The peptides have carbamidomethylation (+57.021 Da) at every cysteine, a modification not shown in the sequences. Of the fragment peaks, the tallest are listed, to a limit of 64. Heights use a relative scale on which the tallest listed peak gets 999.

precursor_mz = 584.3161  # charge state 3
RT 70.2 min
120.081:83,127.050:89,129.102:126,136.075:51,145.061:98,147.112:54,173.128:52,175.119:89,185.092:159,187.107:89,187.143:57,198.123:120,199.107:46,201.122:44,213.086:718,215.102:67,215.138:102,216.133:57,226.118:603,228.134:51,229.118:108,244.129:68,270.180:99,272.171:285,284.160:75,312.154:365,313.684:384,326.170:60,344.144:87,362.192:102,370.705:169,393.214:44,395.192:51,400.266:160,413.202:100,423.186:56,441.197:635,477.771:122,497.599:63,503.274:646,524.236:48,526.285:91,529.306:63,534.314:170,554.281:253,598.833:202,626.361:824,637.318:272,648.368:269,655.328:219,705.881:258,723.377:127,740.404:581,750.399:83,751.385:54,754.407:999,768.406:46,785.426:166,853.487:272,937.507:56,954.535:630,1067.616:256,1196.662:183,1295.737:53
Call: GSVPDVEITINPEKPR - confident
Monoisotopic mass: 1749.9261 Da | Share of listed intensity explained: 86% | Cleavages seen: 14 of 15 | Protein's organism: Marchantia polymorpha | Measured neutral mass: 1749.926 Da
Labelled peaks: 175.119 is y1 | 272.171 is y2 | 400.266 is y3 | 529.306 is y4 | 626.361 is y5 | 313.684 is y5(2+) | 740.404 is y6 | 370.705 is y6(2+) | 853.487 is y7 | 954.535 is y8 | 477.771 is y8(2+) | 1067.616 is y9 | 534.314 is y9(2+) | 1196.662 is y10 | 598.833 is y10(2+) | 1295.737 is y11 | 648.368 is y11(2+) | 705.881 is y12(2+) | 754.407 is y13(2+) | 503.274 is y13(3+) | 145.061 is b2 | 244.129 is b3 | 723.377 is y6-17 | 362.192 is y6-17(2+) | 937.507 is y8-17 | 127.050 is b2-18 | 226.118 is b3-18 | 216.133 is a3 | 185.092 is int. PD-28 | 187.107 is int. SV | 187.143 is int. IT-28 | 201.122 is int. VE-28 | 213.086 is int. PD | 215.102 is int. DV | 215.138 is int. IT | 228.134 is int. IN | 229.118 is int. VE | 284.160 is int. SVP | 312.154 is int. VPD | 344.144 is int. DVE | 441.197 is int. PDVE | 554.281 is int. PDVEI | 655.328 is int. PDVEIT

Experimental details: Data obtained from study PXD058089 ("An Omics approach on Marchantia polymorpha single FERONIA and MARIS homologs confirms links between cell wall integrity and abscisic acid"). The sample comes from Marchantia polymorpha. Experimental condition: run type: fraction series; material: thallus with rhizoids; pooled conditions: Tak-1, Tak-2, Mpfer-1, Mpmri-1; extract: strong cation exchange fractionation; fraction: SCX fraction 7. The digest was prepared with trypsin. Mass spectrometer: Q Exactive Plus. Fragmentation method: HCD.